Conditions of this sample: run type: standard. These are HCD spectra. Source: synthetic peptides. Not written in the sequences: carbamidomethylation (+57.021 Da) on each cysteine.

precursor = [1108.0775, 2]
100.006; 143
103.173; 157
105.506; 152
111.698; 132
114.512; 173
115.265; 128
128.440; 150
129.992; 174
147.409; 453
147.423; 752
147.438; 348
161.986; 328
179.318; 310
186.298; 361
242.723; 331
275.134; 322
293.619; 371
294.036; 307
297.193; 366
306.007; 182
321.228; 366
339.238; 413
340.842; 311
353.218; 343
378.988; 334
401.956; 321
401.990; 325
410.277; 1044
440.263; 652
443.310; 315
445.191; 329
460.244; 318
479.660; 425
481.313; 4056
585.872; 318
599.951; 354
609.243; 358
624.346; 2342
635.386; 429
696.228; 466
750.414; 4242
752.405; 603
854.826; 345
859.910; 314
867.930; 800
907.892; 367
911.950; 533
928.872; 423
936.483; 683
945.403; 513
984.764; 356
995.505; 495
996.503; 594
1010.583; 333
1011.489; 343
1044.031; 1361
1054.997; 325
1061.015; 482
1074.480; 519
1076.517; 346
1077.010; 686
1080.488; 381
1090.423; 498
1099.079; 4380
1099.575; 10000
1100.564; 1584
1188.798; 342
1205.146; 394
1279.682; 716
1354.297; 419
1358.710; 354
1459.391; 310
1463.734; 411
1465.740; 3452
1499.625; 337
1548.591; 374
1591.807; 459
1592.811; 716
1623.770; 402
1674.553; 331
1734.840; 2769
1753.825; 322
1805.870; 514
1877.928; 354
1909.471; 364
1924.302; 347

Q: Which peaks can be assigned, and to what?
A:
y4 440.26
y6 624.35
y7 752.41
y13 1279.68
y15 1465.74
y18 1734.84
y18^2 867.93
y19 1805.87
y21^2 995.51
y22^2 1044.03
b3 339.24
b4 410.28
b5 481.31
b7 635.39
b8 750.41
b10 936.48
b17 1591.81
b3-H2O 321.23
p-H2O^2 1099.08
p-NH3^2 1099.58
internal PLAA 353.22
b17 13C 1592.81

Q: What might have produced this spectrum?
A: KPLAAPGDGEGLGQTAQPSPPAR (very high, 99%)

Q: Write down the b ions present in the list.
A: b3, b4, b5, b7, b8, b10 and b17.